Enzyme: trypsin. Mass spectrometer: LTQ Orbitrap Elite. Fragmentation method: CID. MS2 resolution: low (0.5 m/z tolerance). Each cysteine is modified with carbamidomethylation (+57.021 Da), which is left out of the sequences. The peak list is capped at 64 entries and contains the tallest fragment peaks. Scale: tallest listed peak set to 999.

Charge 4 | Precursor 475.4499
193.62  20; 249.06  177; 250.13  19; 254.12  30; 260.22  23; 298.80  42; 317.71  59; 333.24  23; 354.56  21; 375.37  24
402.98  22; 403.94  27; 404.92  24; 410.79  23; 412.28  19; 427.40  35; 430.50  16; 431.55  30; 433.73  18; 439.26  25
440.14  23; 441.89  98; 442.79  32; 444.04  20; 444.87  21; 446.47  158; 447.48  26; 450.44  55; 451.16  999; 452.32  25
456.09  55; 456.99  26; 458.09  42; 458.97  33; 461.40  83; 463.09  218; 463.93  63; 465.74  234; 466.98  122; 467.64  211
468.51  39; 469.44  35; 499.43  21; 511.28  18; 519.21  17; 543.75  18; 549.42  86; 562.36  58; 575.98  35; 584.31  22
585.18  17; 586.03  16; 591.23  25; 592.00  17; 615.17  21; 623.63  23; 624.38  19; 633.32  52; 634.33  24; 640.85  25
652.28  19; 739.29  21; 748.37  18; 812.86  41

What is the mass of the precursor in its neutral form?
With 1.00728 as the proton mass, (m/z − 1.00728) × 4 = 1897.770 Da.

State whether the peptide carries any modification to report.
Yes. Modification entry: phosphorylation on S6.

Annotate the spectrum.
549.42 [y13^3]; 254.12 [b2 +RP]; 446.47 [b7^2]; 633.32 [b10^2 +EED]; 812.86 [b13^2 +DDE]; 467.64 [y11-18^3]; 463.09 [b4-18]; 333.24 [b6-98^2]; 584.31 [b10-98^2]; 451.16 [prec-98^4]; 463.93 [b4-18+i]

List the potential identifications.
RPARDS(+79.97)EEEDDDEKK
Posterior probability: 99%

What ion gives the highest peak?
The ion prec-98^4 gives the peak at m/z 451.16; it corresponds to the whole peptide after loss of phosphoric acid.